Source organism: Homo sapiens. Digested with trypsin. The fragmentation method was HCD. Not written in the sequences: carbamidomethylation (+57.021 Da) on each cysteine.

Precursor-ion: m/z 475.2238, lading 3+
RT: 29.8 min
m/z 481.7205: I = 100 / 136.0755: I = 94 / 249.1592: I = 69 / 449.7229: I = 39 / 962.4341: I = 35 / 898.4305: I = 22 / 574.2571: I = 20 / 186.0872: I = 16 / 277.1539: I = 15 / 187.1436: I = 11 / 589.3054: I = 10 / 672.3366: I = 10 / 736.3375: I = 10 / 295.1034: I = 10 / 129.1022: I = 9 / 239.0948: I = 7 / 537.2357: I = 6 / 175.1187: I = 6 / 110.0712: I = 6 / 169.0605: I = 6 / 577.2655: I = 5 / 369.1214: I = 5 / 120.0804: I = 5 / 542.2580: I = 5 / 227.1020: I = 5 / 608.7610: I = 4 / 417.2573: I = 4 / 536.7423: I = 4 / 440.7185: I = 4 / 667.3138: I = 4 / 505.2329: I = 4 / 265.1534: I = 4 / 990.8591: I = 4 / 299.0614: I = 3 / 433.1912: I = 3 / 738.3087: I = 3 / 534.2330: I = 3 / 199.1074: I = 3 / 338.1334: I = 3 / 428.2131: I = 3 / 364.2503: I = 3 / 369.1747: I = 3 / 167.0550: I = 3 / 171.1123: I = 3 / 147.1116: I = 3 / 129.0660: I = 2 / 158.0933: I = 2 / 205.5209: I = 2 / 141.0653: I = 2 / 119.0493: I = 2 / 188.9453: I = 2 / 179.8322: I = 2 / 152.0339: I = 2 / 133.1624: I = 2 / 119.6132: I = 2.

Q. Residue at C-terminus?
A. Arginine (R).

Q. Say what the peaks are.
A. {"y1 +R": 175.12, "y3 +KN": 417.26, "y5 +GD": 589.31, "y6 +M(ox)": 736.34, "y7^2 +E": 433.19, "y8 +P": 962.43, "y8^2": 481.72, "y10^2 +GQ": 574.26, "b2 +YL": 277.15, "y1-NH3": 158.09, "y6-CH4SO": 672.34, "y8-CH4SO": 898.43, "y8-CH4SO^2": 449.72, "y9-H2O^2": 536.74, "y9-NH3^2": 537.24, "b5-NH3": 542.26, "a2": 249.16, "int. LG": 171.11, "int. GQ": 186.09, "int. PE-CO": 199.11, "int. PE": 227.10, "imm(Y)": 136.08}

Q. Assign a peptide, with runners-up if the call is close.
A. YLGQPEM(ox)GDKNR (0.99)

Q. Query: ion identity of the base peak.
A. The m/z 481.7205 peak is y8^2, meaning the last 8 residues (PEMGDKNR), charge 2+.

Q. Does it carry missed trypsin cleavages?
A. Cleavage was missed after K10, for a total of 1.

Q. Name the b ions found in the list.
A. b2.